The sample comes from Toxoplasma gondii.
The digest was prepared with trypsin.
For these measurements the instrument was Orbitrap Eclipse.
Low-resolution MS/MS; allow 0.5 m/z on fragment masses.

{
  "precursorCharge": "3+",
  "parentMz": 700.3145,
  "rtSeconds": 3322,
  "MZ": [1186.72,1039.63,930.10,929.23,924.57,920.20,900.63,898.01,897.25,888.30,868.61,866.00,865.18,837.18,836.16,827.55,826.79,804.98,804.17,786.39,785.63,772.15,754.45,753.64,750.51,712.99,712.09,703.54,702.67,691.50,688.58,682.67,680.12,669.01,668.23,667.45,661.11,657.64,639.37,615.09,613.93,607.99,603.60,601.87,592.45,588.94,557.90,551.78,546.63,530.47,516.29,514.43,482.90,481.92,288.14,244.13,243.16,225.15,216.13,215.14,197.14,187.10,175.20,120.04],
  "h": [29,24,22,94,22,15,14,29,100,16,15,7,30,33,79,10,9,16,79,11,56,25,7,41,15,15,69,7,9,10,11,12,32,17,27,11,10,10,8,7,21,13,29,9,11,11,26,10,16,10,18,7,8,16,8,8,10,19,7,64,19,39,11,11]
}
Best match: ELGETM[Oxidation]SEDELREM[Oxidation]LER [secure, 99%]
Calculated mass: 2097.9195 Da
Matched intensity: 35%
Bonds covered: 10 of 16
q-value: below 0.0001
Source protein: Centrin-2 (CEN2, A0A125YZN2)
Species: Toxoplasma gondii
Peaks accounted for: 929.23 (y15++); 836.16 (y13++); 712.09 (y11++); 215.14 (a2+); 785.63 (y12++); 668.23 (y10++); 557.90 (y13+++); 225.15 (b2-H2O+); 546.63 (y8++); 481.92 (y7++); 900.63 (y14++); 175.20 (y1+); 657.64 (y16+++); 243.16 (b2+)